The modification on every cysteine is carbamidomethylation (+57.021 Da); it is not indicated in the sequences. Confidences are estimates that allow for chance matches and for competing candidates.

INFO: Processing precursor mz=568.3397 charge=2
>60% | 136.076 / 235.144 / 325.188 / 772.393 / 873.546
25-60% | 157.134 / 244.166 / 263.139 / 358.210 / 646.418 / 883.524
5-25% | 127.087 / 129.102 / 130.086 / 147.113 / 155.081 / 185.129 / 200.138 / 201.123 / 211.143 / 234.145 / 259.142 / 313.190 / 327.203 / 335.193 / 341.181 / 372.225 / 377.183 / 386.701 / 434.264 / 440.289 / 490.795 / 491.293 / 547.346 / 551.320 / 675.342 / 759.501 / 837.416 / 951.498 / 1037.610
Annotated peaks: 235.144 [a2+]; 873.546 [y8+]; 136.076 [imm(Y)]; 646.418 [y6+]; 263.139 [b2+]; 327.203 [internal VNL]; 377.183 [b3+]; 434.264 [y4+]; 547.346 [y5+]; 147.113 [y1+]; 335.193 [y3+]; 759.501 [y7+]; 129.102 [y1-H2O+]; 440.289 [internal NLVI]; 234.145 [y2+]; 201.123 [internal VT]; 130.086 [y1-NH3+]
Sequence: YVNLVIVTSK (confident, 99%)
Mods: none
Mass error: -0.0 ppm
Bond coverage: 8 of 9
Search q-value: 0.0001
Precursor neutral mass: 1134.665 Da

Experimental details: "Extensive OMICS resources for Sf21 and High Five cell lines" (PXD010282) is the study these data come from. Species in the dataset: Spodoptera frugiperda and Trichoplusia ni. Recorded for this sample: strain: High Five; material: cells; extract: tryptic peptides, high pH reversed-phase prefractionated; method: MaxQuant Andromeda peak list, HCD FTMS. The enzyme used for digestion was trypsin. The peak lists were processed by MaxQuant, which moves fragments of known charge to their 1+ m/z.